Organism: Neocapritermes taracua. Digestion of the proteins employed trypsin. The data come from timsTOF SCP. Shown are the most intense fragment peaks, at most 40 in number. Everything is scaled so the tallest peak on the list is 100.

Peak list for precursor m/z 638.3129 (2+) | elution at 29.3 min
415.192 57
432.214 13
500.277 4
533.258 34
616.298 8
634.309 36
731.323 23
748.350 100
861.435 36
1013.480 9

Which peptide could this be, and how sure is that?
LDWINTTAGER (very strong, 99%)

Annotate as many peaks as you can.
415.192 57 b3
432.214 13 y4
500.277 4 unknown
533.258 34 y5
616.298 8 y6-H2O
634.309 36 y6
731.323 23 y7-NH3
748.350 100 y7
861.435 36 y8
1013.480 9 unknown